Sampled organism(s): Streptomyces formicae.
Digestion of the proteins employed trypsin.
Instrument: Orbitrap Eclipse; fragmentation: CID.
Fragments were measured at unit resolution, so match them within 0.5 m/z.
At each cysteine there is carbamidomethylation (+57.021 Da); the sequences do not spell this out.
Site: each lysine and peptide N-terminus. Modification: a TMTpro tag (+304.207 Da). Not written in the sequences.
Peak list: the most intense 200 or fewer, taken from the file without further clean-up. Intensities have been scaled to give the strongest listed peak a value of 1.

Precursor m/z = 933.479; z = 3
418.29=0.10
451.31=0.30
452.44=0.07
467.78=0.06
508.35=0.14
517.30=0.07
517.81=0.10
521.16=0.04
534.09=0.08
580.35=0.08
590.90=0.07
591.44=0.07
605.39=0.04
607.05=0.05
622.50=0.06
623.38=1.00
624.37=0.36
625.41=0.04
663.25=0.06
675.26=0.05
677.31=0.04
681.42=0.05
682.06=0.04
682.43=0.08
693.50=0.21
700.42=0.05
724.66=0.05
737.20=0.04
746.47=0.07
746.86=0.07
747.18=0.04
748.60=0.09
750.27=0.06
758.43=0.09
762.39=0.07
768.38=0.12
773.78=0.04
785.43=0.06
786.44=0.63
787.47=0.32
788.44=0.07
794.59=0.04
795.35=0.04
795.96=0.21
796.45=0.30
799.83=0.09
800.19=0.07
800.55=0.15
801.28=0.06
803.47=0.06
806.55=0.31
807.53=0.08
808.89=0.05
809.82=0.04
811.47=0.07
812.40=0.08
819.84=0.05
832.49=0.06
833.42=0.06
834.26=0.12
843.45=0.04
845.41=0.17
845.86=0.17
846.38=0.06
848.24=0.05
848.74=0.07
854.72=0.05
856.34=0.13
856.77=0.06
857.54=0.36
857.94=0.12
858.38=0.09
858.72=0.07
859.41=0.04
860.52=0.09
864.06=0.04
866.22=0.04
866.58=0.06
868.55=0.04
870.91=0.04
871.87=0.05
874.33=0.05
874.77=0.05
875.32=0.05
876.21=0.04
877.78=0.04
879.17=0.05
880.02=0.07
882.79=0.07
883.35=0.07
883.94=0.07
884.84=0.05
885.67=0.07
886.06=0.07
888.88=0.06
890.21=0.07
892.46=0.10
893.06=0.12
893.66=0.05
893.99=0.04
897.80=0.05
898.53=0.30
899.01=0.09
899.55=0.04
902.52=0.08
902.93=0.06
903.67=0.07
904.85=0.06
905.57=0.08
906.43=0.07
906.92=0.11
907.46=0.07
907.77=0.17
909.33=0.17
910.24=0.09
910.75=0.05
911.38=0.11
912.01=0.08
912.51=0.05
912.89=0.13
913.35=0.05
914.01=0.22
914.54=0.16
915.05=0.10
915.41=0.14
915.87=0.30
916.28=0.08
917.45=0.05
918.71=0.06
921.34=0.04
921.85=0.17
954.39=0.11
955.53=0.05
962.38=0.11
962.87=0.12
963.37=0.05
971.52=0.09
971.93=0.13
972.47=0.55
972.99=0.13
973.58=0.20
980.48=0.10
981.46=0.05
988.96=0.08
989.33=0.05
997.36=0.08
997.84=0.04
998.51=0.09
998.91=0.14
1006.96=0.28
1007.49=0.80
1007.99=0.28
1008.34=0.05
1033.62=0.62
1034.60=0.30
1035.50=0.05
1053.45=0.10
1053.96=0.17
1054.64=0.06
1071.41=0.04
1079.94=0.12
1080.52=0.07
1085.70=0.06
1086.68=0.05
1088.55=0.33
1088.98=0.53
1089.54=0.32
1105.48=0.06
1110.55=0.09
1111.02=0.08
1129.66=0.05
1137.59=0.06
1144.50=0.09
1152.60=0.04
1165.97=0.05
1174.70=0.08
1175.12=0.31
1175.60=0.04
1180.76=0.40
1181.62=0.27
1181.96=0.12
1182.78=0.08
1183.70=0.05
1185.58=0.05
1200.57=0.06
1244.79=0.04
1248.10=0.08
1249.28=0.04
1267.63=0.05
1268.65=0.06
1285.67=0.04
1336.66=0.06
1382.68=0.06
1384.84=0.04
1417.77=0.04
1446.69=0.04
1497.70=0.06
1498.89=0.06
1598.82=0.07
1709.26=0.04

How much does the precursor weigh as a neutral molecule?
Neutral mass: 2797.415 Da; formula: (m/z − 1.00728) × 3.

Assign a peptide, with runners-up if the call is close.
LTSSIQVFSDDTDLDAYDGK
Reliability: almost certain, 99%
Next best: none

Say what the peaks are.
451.31 -> y1+ | 508.35 -> y2+ | 623.38 -> y3+ | 786.44 -> y4+ | 972.47 -> y6+ | 1200.57 -> y8+ | 1053.45 -> y16++ | 418.29 -> b1+ | 693.50 -> b4+ | 806.55 -> b5+ | 1033.62 -> b7+ | 1180.76 -> b8+ | 1382.68 -> b10+ | 1497.70 -> b11+ | 1598.82 -> b12+ | 799.83 -> b12++ | 914.01 -> b14++ | 971.52 -> b15++ | 1007.49 -> b16++ | 1088.98 -> b17++ | 605.39 -> y3-H2O+ | 857.54 -> y5+ or b13++ | 452.44 -> y1+ iso1 | 624.37 -> y3+ iso1 | 787.47 -> y4+ iso1 | 807.53 -> b5+ iso1 | 1034.60 -> b7+ iso1 | 1181.62 -> b8+ iso1 | 1498.89 -> b11+ iso1

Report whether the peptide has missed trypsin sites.
The peptide contains none.